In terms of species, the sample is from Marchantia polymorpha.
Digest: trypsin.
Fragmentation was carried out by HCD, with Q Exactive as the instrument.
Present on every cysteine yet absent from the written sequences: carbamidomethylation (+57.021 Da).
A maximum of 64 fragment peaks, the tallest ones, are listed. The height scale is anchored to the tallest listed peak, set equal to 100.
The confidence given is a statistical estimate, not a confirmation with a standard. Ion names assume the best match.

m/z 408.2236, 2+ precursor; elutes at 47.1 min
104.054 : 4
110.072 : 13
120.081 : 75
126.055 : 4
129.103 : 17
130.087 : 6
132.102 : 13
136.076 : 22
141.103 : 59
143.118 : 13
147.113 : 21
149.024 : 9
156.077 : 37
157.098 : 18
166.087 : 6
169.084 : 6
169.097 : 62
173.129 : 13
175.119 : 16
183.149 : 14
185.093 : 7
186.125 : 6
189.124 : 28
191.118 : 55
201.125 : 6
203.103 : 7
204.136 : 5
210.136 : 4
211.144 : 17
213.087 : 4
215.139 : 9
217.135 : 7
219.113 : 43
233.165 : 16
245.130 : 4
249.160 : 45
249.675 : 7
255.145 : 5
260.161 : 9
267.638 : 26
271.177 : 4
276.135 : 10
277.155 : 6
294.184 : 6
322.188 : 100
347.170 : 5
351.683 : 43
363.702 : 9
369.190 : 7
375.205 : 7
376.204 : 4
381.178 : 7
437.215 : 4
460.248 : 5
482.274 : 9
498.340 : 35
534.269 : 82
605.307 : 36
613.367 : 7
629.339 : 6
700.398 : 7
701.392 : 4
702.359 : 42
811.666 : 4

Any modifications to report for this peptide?
No, nothing to report.

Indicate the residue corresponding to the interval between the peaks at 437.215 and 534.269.
Spacing 97.054 -> proline (P), residue mass 97.053.

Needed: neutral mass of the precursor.
M = (m/z − 1.00728) × 2 = 814.433 Da.

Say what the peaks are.
y1 +R at 175.119, y2 +F at 322.188, y3 +D at 437.215, y4 +P at 534.269, y4++ at 267.638, y5 +A at 605.307, y6 +P at 702.359, y6++ at 351.683, b2 +IP at 211.144, a2 at 183.149, internal-PAPD at 381.178, F immonium at 120.081

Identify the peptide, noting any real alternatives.
IPAPDFR 0.99

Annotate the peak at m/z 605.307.
m/z 605.307 corresponds to y5, i.e. the last 5 residues (APDFR), charge 1+.